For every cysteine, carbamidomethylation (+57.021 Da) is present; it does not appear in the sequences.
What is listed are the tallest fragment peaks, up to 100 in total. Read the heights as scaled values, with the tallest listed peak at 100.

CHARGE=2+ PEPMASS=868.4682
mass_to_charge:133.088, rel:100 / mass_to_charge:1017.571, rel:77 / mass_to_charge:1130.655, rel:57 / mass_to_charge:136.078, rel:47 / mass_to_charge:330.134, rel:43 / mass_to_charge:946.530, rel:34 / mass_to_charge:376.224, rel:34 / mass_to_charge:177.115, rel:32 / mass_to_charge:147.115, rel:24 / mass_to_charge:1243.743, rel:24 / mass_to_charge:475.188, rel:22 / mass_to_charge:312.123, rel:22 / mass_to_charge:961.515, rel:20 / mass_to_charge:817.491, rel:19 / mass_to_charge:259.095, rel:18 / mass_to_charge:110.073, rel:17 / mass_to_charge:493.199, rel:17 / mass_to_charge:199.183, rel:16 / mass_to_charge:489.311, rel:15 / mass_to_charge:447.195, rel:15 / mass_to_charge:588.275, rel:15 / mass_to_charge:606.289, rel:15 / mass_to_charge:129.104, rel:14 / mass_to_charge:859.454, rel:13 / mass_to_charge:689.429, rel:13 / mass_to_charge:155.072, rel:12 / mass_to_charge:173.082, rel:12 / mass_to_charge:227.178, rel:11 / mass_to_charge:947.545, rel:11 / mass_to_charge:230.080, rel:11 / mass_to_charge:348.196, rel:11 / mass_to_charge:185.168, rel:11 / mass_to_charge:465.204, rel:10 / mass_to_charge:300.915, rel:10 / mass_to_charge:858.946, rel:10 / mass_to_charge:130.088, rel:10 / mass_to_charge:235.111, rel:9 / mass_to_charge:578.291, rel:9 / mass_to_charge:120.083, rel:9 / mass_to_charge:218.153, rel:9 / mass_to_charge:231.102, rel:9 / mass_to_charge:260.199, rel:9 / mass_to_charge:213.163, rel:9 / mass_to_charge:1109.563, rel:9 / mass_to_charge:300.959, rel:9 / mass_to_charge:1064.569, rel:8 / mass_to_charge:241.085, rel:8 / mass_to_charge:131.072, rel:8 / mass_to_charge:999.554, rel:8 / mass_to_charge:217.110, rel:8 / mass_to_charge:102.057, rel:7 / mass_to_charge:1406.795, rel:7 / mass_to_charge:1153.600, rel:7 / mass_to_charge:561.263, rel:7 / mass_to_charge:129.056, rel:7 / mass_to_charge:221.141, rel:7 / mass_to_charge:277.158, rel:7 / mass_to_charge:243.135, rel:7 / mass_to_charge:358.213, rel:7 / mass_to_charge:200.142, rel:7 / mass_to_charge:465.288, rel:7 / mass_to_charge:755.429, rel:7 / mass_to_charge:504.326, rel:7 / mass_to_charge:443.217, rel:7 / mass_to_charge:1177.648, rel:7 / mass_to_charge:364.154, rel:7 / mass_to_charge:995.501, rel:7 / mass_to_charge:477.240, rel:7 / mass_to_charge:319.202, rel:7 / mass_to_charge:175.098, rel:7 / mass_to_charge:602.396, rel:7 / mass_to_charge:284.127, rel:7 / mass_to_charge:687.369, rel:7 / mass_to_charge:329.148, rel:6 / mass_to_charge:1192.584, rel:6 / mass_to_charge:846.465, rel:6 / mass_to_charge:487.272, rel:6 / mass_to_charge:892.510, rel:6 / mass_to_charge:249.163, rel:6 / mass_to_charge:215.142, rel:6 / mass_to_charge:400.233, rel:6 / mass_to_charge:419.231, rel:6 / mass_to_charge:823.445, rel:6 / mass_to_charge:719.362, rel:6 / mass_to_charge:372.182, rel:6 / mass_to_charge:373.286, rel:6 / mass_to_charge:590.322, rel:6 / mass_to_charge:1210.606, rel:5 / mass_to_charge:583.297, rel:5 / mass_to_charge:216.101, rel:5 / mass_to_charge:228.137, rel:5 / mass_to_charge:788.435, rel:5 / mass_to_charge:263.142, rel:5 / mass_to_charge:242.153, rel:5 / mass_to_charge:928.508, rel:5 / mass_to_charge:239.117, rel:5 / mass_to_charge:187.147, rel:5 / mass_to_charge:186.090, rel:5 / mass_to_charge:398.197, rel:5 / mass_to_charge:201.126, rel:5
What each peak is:
ion	m/z
a(1)	102.057
y(1)-H2O	129.104
y(1)-NH3	130.088
immonium Y	136.078
y(1)	147.115
internal LL-CO	199.183
y(2)-H2O	200.142
y(2)-NH3	201.126
internal QS	216.101
y(2)	218.153
internal LL	227.178
a(2)	231.102
internal AY	235.111
b(2)-H2O	241.085
internal YL-CO	249.163
b(2)	259.095
internal YL	277.158
b(3)-H2O	312.123
y(3)	319.202
internal AEQ	329.148
b(3)	330.134
internal AYL	348.196
y(4)-H2O	358.213
internal EAY	364.154
y(4)	376.224
a(4)	465.204
b(4)-H2O	475.188
internal EAYL	477.240
y(5)	489.311
b(4)	493.199
a(5)	578.291
b(5)-H2O	588.275
y(6)	602.396
b(5)	606.289
y(7)	689.429
y(8)	817.491
y(9)	946.530
y(10)-H2O	999.554
y(10)	1017.571
y(11)	1130.655
y(12)	1243.743
y(13)	1406.795
Best hit: EEAYLLAEQSLIGTAK - almost certain
Modified residues: none; Formula: C77H126N18O27; Error: +10.3 ppm; Explained intensity: 56%; Bond coverage: 14 of 15; Measured neutral mass: 1734.922 Da

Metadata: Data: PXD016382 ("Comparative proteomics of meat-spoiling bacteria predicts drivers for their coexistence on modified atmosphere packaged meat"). Conditions of this sample: material: bacterial cells; medium: meat simulation medium; time: exponential growth phase. The digesting enzyme was trypsin. The fragmentation method was HCD, and the measurements were made on Q Exactive HF-X.